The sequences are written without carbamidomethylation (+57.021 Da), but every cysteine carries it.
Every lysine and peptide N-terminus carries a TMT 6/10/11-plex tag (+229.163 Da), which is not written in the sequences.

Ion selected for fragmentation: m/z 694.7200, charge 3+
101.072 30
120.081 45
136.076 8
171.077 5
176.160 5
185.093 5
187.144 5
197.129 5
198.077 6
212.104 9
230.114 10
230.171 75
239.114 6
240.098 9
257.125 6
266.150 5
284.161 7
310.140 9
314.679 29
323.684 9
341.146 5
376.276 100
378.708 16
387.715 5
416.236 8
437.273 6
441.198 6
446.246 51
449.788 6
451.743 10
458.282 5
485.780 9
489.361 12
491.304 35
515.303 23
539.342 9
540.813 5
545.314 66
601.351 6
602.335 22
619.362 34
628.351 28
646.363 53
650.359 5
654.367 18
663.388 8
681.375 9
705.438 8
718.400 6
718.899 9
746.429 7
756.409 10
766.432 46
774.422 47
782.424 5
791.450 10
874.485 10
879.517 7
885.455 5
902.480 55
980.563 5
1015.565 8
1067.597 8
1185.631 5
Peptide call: TDVTQQLSTLFQDK, probability 0.90
Formula: C86[13C]8H154N20[15N]2O30 | Monoisotopic mass: 2081.1410 Da | Precursor mass error: -1.4 ppm | Matched intensity: 72% | Backbone bonds with an ion: 12 of 13 | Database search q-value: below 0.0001
Annotated peaks:
  376.276 y1
  230.171 cleaved tag
  545.314 b3
  902.480 b6
  646.363 b4
  446.246 b2
  774.422 b5
  766.432 y4
  120.081 imm. F
  491.304 y2
  619.362 y3
  101.072 imm. Q
  628.351 b4-H2O
  602.335 y3-NH3
  230.114 int TQ
  756.409 b5-H2O
  874.485 a6
  718.899 y10(2+)
  212.104 int TQ-H2O
  1015.565 b7
  1067.597 y7
  879.517 y5
  746.429 a5
  257.125 int QQ
  601.351 y3-H2O
  980.563 y6
  1185.631 b9-H2O
  885.455 b6-NH3

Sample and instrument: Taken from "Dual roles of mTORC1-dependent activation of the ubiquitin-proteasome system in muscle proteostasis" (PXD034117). Origin (species): Mus musculus. The sample: material: skeletal muscle. Digested with trypsin. The mass spectrometer was Q Exactive HF.